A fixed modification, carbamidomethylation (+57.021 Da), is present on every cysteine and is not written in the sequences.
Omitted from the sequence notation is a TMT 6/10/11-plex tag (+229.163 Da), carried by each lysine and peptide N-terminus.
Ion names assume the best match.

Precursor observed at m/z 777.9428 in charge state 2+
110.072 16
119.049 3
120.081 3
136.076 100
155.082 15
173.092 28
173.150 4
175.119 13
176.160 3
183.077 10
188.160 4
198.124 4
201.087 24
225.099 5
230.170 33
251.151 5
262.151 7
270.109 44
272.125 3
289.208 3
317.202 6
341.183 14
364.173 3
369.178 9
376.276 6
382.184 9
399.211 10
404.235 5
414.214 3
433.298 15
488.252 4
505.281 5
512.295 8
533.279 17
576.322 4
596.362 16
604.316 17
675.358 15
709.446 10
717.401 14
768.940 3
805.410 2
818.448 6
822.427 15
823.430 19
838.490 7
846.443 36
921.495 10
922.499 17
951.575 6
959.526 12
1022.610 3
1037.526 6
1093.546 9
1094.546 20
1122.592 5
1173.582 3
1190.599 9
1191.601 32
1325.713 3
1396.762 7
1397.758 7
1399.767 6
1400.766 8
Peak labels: y1 +K 376.276 | y2 +G 433.298 | y3 +Y 596.362 | y4 +I 709.446 | y5 +E 838.490 | y6 +L 951.575 | y7 +A 1022.610 | b1 +S 317.202 | b2 +S 404.235 | b3 +E 533.279 | b4 +A 604.316 | b5 +L 717.401 | b6 +E 846.443 | b7 +I 959.526 | b8 +Y 1122.592 | a1 289.208 | a3 505.281 | a4 576.322 | a6 818.448 | precursor-H2O++ 768.940 | Y immonium 136.076 | tag ion 230.170
Ranking: {"SSEALEIYGK": "99%"}
Formula: C64[13C]8H117N13[15N]2O22
Monoisotopic mass: 1553.8707 Da
Matched intensity: 43%
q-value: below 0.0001
Observed mass: 1553.871 Da
Stretches of unproven order: none

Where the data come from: Sample: Drosophila melanogaster. Protease for the digest: trypsin. The experiment used HCD for fragmentation.